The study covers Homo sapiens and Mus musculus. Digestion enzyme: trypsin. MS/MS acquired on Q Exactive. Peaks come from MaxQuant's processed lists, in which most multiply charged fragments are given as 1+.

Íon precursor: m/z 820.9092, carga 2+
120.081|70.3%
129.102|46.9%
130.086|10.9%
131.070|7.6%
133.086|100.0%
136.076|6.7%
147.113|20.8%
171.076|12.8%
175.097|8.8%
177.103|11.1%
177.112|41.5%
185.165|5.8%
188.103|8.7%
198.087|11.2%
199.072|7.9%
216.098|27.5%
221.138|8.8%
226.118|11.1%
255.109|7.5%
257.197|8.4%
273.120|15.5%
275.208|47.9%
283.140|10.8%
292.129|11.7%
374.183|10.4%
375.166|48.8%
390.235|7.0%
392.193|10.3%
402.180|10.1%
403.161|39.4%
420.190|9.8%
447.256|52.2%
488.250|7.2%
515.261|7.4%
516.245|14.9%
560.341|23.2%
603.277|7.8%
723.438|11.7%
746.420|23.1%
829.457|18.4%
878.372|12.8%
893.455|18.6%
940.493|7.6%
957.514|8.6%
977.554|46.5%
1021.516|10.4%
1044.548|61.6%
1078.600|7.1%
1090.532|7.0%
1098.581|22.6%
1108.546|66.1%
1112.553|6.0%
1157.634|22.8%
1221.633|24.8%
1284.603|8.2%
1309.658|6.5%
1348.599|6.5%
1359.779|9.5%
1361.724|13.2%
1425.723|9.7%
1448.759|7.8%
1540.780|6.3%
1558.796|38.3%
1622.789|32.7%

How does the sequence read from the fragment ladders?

The precursor ion at m/z 820.9092 carries charge 2+, so its neutral mass is 1639.804 Da.

y series | from C-terminus | start H2O + H+ (19.018):
y1 147.113: +128.095 = K
y2 275.208: +128.095 = K
y3 390.235: +115.027 = D
y4 447.256: +57.021 = G
y5 560.341: +113.085 = L/I
y6 746.420: +186.079 = W
y7 893.455: +147.035 = M(+15.99)
y8 1021.516: +128.061 = Q
y9 1108.546: +87.030 = S
y10 1221.633: +113.087 = L/I
y12 1425.723: +204.090 = perhaps F + G (order unknown)
Mass difference, last y ion to MH+: 215.09 = perhaps N + T, or Q + S (order unknown)

Starting from a proton (1.007), the b series reads from the N-terminus:
b2 216.098: +215.091 = perhaps N + T, or Q + S (order unknown)
b3 273.120: +57.022 = G
b4 420.190: +147.070 = F

That gives <gap 215.091>GFLSQM[Oxidation]WLGDKK; these steps do not settle the rest. L is written for L/I.

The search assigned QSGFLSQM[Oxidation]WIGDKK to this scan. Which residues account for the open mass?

QS weighs 215.091, for the gap of 215.091.
Its calculated mass is 1639.803 Da, and the precursor gives 1639.804.

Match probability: 99%
Annotated peaks:
  120.081 immonium F
  129.102 y1-H2O
  130.086 y1-NH3
  147.113 y1
  188.103 a2
  198.087 b2-H2O
  199.072 b2-NH3
  216.098 b2
  255.109 b3-H2O
  257.197 y2-H2O
  273.120 b3
  275.208 y2
  292.129 internal SGF
  390.235 y3
  392.193 a4
  402.180 b4-H2O
  403.161 b4-NH3
  420.190 b4
  447.256 y4
  515.261 b5-H2O
  516.245 b5-NH3
  560.341 y5
  603.277 b6-NH3
  746.420 y6
  829.457 y7-CH4SO
  878.372 b8-NH3
  893.455 y7
  957.514 y8-CH4SO
  1021.516 y8
  1044.548 y9-CH4SO
  1090.532 y9-H2O
  1108.546 y9
  1157.634 y10-CH4SO
  1221.633 y10
  1348.599 b12-H2O
  1361.724 y12-CH4SO
  1425.723 y12
  1448.759 y13-CH4SO